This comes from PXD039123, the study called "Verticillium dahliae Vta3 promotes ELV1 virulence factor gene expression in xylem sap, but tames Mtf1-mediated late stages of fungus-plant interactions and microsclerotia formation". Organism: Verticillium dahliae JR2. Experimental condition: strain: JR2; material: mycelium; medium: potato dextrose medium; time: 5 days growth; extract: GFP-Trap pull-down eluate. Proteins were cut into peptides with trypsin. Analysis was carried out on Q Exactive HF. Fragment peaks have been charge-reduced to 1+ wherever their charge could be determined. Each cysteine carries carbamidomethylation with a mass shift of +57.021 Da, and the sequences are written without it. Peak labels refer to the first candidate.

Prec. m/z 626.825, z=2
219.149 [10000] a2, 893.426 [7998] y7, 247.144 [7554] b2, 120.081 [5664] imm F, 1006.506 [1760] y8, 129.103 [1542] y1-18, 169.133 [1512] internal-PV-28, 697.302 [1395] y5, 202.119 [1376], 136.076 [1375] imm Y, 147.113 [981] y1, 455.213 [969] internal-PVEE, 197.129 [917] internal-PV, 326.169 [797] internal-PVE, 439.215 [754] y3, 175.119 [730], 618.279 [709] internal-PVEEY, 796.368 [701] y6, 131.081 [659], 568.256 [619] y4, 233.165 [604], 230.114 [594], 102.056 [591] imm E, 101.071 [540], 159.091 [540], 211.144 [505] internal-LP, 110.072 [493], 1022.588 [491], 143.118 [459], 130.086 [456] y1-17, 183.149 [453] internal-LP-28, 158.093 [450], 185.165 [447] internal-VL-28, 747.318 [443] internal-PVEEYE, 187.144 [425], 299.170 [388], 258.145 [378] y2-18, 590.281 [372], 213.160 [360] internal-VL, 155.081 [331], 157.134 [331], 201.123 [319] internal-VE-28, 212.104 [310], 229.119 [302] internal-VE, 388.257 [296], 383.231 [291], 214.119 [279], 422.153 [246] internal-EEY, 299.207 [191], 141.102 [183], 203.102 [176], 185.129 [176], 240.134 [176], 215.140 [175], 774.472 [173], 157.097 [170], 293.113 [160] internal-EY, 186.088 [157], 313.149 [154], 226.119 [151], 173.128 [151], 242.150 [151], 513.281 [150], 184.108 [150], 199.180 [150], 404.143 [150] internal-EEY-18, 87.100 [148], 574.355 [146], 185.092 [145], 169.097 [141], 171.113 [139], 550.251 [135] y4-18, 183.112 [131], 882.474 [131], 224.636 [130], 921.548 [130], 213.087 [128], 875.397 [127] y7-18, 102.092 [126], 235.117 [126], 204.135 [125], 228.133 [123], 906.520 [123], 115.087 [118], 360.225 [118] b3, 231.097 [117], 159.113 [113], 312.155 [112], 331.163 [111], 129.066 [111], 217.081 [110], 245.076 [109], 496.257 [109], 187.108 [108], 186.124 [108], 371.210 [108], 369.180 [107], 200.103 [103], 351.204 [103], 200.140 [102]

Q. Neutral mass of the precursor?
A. Subtract 1.00728 from the m/z and multiply the result by 2: 1251.635 Da.

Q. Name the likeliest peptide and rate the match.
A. FVLPVEEYEK [firm]

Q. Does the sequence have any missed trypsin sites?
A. No.